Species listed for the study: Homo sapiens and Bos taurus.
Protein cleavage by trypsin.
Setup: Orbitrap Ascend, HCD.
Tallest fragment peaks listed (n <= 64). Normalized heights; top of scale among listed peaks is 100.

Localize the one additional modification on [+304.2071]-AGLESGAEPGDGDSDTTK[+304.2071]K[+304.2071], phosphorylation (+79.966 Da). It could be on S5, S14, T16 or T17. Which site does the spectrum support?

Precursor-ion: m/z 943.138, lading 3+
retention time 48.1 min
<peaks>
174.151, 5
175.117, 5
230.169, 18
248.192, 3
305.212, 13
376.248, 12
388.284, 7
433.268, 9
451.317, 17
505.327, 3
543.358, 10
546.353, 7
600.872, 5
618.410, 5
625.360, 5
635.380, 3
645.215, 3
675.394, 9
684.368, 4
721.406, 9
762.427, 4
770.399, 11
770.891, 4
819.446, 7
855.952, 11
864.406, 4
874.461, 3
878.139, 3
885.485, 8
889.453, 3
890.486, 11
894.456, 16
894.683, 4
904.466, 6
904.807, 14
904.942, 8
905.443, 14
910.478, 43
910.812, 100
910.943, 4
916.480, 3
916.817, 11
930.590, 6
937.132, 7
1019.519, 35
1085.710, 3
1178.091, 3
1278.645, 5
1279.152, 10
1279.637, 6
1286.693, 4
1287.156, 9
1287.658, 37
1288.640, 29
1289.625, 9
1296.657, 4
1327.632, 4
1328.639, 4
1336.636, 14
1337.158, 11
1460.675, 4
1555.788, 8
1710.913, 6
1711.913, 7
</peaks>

A modification at S14 accounts for y4++ at 543.358, y5++ at 600.872 and y4+ at 1085.710, whereas one at T16 does not. The ions y4++ at 543.358, y5++ at 600.872 and y4+ at 1085.710 fit S14 and not T17. S14, not S5, is consistent with y8++ at 770.399, b7+ at 890.486 and b8+ at 1019.519. With the modification at S14, the peptide reads [+304.2071]-AGLESGAEPGDGDS[+79.9663]DTTK[+304.2071]K[+304.2071].

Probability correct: 0.99
What each peak is: 910.812 -> p-H3PO4+++ iso1; 910.478 -> p-H3PO4+++; 1019.519 -> b8+; 451.317 -> y1+; 905.443 -> y11++ iso1; 305.212 -> intact tag; 376.248 -> b1+; 890.486 -> b7+; 855.952 -> y11-H3PO4++; 770.399 -> y8++; 543.358 -> y4++; 721.406 -> y8-H3PO4++; 675.394 -> b4+; 433.268 -> b2+; 904.942 -> y11++; 937.132 -> p-H2O+++; 546.353 -> b3+; 1711.913 -> y11-H3PO4+ iso1; 819.446 -> b6+; 1710.913 -> y11-H3PO4+; 600.872 -> y5++; 684.368 -> y6++; 1328.639 -> b12-H2O+ iso1; 762.427 -> b5+; 1327.632 -> b12-H2O+; 1460.675 -> b13+; 1085.710 -> y4+; 635.380 -> y6-H3PO4++